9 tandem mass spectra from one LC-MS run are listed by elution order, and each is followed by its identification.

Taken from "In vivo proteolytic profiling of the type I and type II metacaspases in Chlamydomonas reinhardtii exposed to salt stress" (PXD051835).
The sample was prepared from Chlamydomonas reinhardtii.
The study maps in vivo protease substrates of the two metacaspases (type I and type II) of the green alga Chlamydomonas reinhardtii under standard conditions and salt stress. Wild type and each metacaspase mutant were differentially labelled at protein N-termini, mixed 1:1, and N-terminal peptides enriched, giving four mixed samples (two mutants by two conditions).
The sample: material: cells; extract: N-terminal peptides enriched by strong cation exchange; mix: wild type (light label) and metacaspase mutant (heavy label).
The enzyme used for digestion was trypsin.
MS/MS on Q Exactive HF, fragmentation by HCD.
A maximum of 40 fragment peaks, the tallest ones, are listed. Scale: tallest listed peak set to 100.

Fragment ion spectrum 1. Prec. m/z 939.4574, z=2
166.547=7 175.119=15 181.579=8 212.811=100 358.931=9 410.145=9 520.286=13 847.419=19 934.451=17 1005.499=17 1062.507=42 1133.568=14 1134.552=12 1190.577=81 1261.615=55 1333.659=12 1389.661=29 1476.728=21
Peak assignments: [(175.119, "y1"), (847.419, "y9"), (934.451, "y10"), (1005.499, "y11"), (1062.507, "y12"), (1133.568, "y13"), (1190.577, "y14"), (1261.615, "y15"), (1389.661, "y17"), (1476.728, "y18")]
Sequences that fit:
  AGVSSSGAAGAGASGSGSAELAR (90%)
Precursor error: +6.8 ppm
Explained intensity: 64%
Protein match: type I protein arginine methyltransferase (CHLRE_16g685900v5, A0A2K3CUR3)

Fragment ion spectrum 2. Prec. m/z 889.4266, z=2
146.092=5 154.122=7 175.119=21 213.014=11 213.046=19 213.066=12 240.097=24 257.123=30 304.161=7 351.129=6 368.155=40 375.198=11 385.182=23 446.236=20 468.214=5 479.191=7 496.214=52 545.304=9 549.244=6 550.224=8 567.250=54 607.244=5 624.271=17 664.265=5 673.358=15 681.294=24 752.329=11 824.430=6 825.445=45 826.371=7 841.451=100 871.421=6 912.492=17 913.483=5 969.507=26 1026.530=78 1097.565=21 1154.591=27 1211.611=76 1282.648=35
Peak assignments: [(175.119, "y1"), (304.161, "y2"), (375.198, "y3"), (446.236, "y4"), (545.304, "y5"), (673.358, "y7"), (841.451, "y9"), (912.492, "y10"), (969.507, "y11"), (1026.530, "y12"), (1097.565, "y13"), (1154.591, "y14"), (1211.611, "y15"), (1282.648, "y16"), (240.097, "b2"), (368.155, "b3"), (496.214, "b4"), (567.250, "b5"), (624.271, "b6"), (681.294, "b7"), (752.329, "b8"), (824.430, "y9-NH3"), (351.129, "b3-NH3"), (479.191, "b4-NH3"), (549.244, "b5-H2O"), (550.224, "b5-NH3"), (607.244, "b6-NH3"), (664.265, "b7-NH3"), (257.123, "internal QQ"), (385.182, "internal QQQ")]
Sequences that fit:
  [-17.0265]-QQQQAGGAGGAPAGAVAAER (99%)
Precursor error: -6.6 ppm
Explained intensity: 87%
Protein match: RRM domain-containing protein (CHLRE_09g398030v5, A0A2K3DEQ3)

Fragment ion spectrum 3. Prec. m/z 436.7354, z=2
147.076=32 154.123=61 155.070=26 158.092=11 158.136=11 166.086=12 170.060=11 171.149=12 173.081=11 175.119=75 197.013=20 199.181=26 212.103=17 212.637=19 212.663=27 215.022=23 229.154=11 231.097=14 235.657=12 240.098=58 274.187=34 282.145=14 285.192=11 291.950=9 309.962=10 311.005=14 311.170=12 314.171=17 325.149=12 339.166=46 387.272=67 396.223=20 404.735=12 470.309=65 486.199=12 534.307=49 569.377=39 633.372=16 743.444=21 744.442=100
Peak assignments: [(175.119, "y1"), (274.187, "y2"), (387.272, "y3"), (534.307, "y4"), (633.372, "y5"), (240.098, "b2"), (339.166, "b3"), (486.199, "b4"), (158.092, "y1-NH3"), (470.309, "y4-CH4SO"), (569.377, "y5-CH4SO"), (212.103, "a2"), (311.170, "a3"), (404.735, "precursor-CH4SO^2")]
Sequences that fit:
  [-17.0265]-QQVM[+15.9949]LVR (99%)
Precursor error: -2.7 ppm
Explained intensity: 48%
Protein match: RRM domain-containing protein (CHLRE_01g024200v5, A0A2K3E6B7)

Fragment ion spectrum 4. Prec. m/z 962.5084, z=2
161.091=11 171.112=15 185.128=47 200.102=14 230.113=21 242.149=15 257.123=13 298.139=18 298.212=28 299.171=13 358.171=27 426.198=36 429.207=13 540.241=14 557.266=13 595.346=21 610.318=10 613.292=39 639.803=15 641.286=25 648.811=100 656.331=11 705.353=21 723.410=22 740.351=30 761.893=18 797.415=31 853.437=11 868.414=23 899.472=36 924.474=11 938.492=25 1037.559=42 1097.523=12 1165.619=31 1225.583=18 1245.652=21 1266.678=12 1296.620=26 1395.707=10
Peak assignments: [(161.091, "y2"), (185.128, "b2"), (298.212, "b3"), (595.346, "b6"), (723.410, "b7"), (938.492, "b9"), (1037.559, "b10"), (1165.619, "b11"), (1266.678, "b12"), (242.149, "internal AVA"), (298.139, "internal PAE"), (299.171, "internal QAV"), (358.171, "internal QTQ"), (426.198, "internal PAEQ"), (429.207, "internal TQQA"), (641.286, "internal PAEQSQ")]
Sequences that fit:
  LALPAEQSQVQTQQAVAAA (99%)
Precursor error: -2.0 ppm
Explained intensity: 42%
Protein match: Methionyl-tRNA formyltransferase, mitochondrial (CHLRE_12g560550v5, A0A2K3D5I7)

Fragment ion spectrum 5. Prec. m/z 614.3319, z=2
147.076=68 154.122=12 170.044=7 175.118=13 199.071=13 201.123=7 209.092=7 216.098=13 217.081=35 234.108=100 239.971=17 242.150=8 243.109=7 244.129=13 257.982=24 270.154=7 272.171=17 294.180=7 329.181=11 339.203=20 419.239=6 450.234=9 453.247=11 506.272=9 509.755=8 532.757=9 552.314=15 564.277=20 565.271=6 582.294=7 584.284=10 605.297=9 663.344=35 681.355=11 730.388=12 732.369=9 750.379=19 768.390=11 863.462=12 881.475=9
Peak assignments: [(147.076, "y1"), (234.108, "y2"), (582.294, "b5"), (681.355, "b6"), (768.390, "b7"), (881.475, "b8"), (216.098, "y2-H2O"), (217.081, "y2-NH3"), (329.181, "y3-H2O"), (209.092, "b2-H2O"), (450.234, "b4-H2O"), (564.277, "b5-H2O"), (663.344, "b6-H2O"), (750.379, "b7-H2O"), (863.462, "b8-H2O"), (201.123, "internal SI"), (242.150, "internal IQ"), (243.109, "internal QN"), (339.203, "internal PIQ"), (453.247, "internal PIQN"), (552.314, "internal PIQNV")]
Sequences that fit:
  EPIQNVSILSQ (99%)
Precursor error: -1.2 ppm
Explained intensity: 68%
Protein match: RING-type domain-containing protein (CHLRE_01g007774v5, A0A2K3E565)

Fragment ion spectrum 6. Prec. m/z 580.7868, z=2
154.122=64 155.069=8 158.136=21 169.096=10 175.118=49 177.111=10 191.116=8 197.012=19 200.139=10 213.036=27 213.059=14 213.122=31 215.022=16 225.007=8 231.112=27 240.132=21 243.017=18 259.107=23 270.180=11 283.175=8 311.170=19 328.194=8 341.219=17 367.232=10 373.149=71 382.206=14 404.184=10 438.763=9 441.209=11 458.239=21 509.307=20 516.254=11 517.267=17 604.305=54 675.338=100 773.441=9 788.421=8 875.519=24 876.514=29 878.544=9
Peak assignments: [(175.118, "y1"), (404.184, "y3"), (517.267, "y4"), (604.305, "y5"), (675.338, "y6"), (788.421, "y7"), (259.107, "b2"), (373.149, "b3"), (231.112, "a2")]
Sequences that fit:
  [-17.0265]-QFNIASLNDR (99%)
Precursor error: -2.7 ppm
Explained intensity: 41%
Protein match: Uncharacterized protein (CHLRE_17g739550v5, A8IR01)

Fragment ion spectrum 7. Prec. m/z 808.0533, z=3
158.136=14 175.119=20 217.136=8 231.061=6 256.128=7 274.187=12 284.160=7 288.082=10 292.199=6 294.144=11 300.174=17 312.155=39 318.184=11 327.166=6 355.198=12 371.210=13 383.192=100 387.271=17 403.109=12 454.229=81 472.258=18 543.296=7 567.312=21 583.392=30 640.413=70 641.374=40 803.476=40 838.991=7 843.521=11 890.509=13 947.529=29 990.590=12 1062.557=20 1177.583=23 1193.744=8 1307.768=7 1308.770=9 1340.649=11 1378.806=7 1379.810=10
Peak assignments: [(175.119, "y1"), (274.187, "y2"), (387.271, "y3"), (583.392, "y5"), (292.199, "y5^2"), (640.413, "y6"), (803.476, "y7"), (890.509, "y8"), (947.529, "y9"), (1062.557, "y10"), (1177.583, "y11"), (1340.649, "y12"), (312.155, "b3"), (383.192, "b4"), (454.229, "b5"), (567.312, "b6"), (294.144, "b3-H2O"), (284.160, "a3"), (355.198, "a4"), (231.061, "internal DD"), (288.082, "internal DDG"), (403.109, "internal DDGD")]
Sequences that fit:
  [-17.0265]-QSIAALLDDGDYDDGSYGPVLVR (99%)
Precursor error: +1.8 ppm
Explained intensity: 74%
Protein match: Cytochrome c peroxidase, mitochondrial (CHLRE_09g401886v5, A0A2K3DF40)

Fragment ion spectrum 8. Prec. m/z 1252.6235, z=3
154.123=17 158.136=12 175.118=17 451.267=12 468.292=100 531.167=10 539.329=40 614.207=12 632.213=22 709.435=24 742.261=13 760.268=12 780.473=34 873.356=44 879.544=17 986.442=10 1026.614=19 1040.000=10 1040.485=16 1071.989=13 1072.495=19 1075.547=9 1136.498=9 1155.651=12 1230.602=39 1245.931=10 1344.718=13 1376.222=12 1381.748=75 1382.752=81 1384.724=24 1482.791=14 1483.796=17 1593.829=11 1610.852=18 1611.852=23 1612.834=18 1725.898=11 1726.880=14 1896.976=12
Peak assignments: [(175.118, "y1"), (468.292, "y4"), (539.329, "y5"), (709.435, "y7"), (780.473, "y8"), (879.544, "y9"), (1026.614, "y10"), (1155.651, "y11"), (1381.748, "y13"), (1482.791, "y14"), (1610.852, "y15"), (451.267, "y4-NH3"), (1593.829, "y15-NH3"), (1382.752, "y13+i"), (1483.796, "y14+i"), (1611.852, "y15+i")]
Sequences that fit:
  [+42.0106]-MSGDNDTQLIQAKMATLGLDQTPEEFVAGLAPPVR (85%)
Precursor error: -1.6 ppm
Explained intensity: 57%
Protein match: Uncharacterized protein (CHLRE_09g416350v5, A8J513)

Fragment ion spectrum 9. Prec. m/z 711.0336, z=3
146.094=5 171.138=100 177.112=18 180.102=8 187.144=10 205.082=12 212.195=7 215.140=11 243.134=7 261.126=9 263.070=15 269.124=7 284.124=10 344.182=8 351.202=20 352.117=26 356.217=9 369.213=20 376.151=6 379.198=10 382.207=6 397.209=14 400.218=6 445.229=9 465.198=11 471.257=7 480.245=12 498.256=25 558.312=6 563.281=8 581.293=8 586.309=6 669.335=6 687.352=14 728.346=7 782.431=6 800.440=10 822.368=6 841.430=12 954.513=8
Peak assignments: [(205.082, "y2"), (352.117, "y3"), (465.198, "y4"), (822.368, "y9"), (284.124, "b3"), (397.209, "b4"), (498.256, "b5"), (728.346, "b7"), (841.430, "b8"), (954.513, "b9"), (379.198, "b4-H2O"), (480.245, "b5-H2O"), (581.293, "b6-H2O"), (369.213, "a4"), (344.182, "internal TEL"), (356.217, "internal ELI"), (376.151, "internal LM[+15.9949]D"), (445.229, "internal ITTE")]
Sequences that fit:
  [-17.0265]-QATITTELIEIIAGASALM[+15.9949]DA (99%)
Precursor error: +1.1 ppm
Explained intensity: 42%
Protein match: F-ATPase gamma subunit (CHLRE_15g635850v5, A0A2K3CWG2)